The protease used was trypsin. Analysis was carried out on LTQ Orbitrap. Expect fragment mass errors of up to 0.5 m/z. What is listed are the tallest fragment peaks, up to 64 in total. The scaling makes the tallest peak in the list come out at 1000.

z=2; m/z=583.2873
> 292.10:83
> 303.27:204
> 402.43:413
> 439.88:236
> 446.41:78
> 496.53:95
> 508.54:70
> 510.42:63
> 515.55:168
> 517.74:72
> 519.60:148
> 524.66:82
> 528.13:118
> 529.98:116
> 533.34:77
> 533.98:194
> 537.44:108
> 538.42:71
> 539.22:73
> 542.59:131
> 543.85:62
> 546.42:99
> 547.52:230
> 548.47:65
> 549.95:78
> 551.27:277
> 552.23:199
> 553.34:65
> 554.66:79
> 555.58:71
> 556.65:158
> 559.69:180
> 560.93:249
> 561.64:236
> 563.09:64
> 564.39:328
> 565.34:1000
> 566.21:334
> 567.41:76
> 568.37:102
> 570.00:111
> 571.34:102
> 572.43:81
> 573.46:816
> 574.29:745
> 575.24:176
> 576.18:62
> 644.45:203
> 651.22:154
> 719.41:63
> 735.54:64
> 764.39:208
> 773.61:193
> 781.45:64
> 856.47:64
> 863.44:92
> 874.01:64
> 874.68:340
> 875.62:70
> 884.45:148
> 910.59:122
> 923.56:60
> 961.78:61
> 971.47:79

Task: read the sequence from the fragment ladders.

Converting the precursor at m/z 583.2873 (2+) to neutral mass gives 1164.560 Da.

The y ions, taken from the C-terminus, build up from water plus a proton (19.018):
y2 303.27: +284.25 = possibly F + H, or H + M(+15.99), or K/Q + R (order not shown)
y3 402.43: +99.16 = V
y4 515.55: +113.12 = L/I
y5 644.45: +128.90 = E
y6 773.61: +129.16 = E
y7 874.68: +101.07 = T
y8 961.78: +87.10 = S
From the last y ion to the intact peptide (MH+): 203.79 = possibly F + G, or G + M(+15.99) (order not shown)

b series from the N-terminal end, starting value H+ (1.007):
b2 292.10: +291.09 = possibly C(+57.02) + M, or K/Q + Y (order not shown)
b? 651.22: +359.12 = a gap of unknown composition
b? 764.39: +113.17 = L/I
b? 863.44: +99.05 = V
Step from the final b ion to the whole peptide (MH+ - H2O): 284.12 = possibly F + H, or H + M(+15.99), or K/Q + R (order not shown)

What the steps support is <203.79>STEELV<284.25>; they leave the rest open. Mass does not tell L from I, so L stands for either.

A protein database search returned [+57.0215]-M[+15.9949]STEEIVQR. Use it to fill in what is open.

203.79 = [+57.0215]-M[+15.9949] (calculated 204.057)
284.25 = QR (calculated 284.160)
Peptide mass: 1164.544 Da (calculated).

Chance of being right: 85%
Matched peaks:
303.27  y2 +QR
402.43  y3 +V
515.55  y4 +I
644.45  y5 +E
773.61  y6 +E
874.68  y7 +T
961.78  y8 +S
292.10  b2 +[+57.0215]-M[+15.9949]S
651.22  b5 +TEE
764.39  b6 +I
863.44  b7 +V
856.47  y7-18
875.62  y7 isotope